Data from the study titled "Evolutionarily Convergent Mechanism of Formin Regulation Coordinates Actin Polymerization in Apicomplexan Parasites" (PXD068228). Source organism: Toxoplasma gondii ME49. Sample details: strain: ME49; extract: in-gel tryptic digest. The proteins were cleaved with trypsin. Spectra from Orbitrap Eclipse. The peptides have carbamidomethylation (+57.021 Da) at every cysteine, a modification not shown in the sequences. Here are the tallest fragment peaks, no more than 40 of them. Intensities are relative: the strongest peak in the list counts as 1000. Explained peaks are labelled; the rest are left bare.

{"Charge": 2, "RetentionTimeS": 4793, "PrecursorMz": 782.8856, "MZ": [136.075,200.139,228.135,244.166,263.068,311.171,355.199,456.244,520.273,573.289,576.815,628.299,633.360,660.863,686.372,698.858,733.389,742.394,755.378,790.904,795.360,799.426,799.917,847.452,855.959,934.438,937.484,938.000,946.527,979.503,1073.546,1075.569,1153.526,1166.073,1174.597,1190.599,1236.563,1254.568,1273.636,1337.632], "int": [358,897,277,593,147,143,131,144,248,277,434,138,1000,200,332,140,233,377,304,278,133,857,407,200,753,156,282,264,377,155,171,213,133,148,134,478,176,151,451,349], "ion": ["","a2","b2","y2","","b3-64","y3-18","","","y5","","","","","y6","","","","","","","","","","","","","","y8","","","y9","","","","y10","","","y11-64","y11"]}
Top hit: NIM[Oxidation]DEFLIEAEPK 0.99
Modified residues: oxidation on M3
Theoretical neutral mass: 1563.7491 Da
Precursor mass error: +4.8 ppm
Intensity explained: 36%
Cleavages seen: 7 of 12
From protein: Formin FRM1 (FRM1, S8F5G6)